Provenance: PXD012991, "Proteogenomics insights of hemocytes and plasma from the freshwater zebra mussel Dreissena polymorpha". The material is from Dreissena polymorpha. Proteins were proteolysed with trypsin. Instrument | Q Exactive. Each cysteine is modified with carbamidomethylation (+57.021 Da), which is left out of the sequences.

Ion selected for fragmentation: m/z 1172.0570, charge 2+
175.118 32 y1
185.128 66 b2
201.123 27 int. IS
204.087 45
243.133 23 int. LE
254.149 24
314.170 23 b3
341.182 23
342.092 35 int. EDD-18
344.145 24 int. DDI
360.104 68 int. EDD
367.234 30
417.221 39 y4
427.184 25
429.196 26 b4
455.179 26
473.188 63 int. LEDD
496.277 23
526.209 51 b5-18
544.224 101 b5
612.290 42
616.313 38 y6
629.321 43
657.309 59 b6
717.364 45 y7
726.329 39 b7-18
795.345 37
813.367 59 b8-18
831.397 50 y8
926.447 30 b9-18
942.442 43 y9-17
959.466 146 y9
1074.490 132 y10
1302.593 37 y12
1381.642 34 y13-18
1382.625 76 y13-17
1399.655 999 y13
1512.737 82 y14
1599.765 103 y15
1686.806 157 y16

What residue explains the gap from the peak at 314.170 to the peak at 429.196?
The separation is 115.026, consistent with aspartate (D) at residue mass 115.027.

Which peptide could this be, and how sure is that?
ALEDDISSLPEVDQNTAQNGAR
Assignment confidence: secure, 99%
Competing matches: none in contention

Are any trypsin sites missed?
There are none.